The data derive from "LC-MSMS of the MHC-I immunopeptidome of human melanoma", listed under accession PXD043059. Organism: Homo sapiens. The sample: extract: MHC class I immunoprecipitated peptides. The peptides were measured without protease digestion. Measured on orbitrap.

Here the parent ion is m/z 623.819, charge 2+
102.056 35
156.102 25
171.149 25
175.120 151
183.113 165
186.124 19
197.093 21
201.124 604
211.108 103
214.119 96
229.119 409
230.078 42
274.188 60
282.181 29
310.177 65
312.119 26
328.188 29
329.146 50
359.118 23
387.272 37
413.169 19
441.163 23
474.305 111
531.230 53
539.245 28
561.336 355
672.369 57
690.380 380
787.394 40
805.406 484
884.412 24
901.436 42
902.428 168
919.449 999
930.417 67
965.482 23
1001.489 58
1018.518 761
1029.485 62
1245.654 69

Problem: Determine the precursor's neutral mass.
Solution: 1245.623 Da, which is the difference m/z − 1.00728 multiplied by 2.

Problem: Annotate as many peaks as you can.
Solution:
175.120,y(1)+ +R
274.188,y(2)+ +V
387.272,y(3)+ +L
474.305,y(4)+ +S
561.336,y(5)+ +S
690.380,y(6)+ +E
805.406,y(7)+ +D
919.449,y(8)+ +N
1018.518,y(9)+ +V
229.119,b(2)+ +EV
328.188,b(3)+ +V
672.369,y(6)-H2O+
787.394,y(7)-H2O+
901.436,y(8)-H2O+
902.428,y(8)-NH3+
1001.489,y(9)-NH3+
211.108,b(2)-H2O+
310.177,b(3)-H2O+
539.245,b(5)-H2O+
102.056,a(1)+
201.124,a(2)+
186.124,int. VN-CO
214.119,int. VN
230.078,int. ND
329.146,int. VND
359.118,int. NDE

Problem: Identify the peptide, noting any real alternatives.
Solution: EVVNDESSLVR
Probability: 99%
Other candidates: none close

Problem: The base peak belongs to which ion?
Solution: The signal at m/z 919.449 corresponds to y(8)+, namely the last 8 residues (NDESSLVR), charge 1+.

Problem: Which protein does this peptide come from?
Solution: Beta-secretase 2 (BACE2, Q9Y5Z0), residues 504 to 514.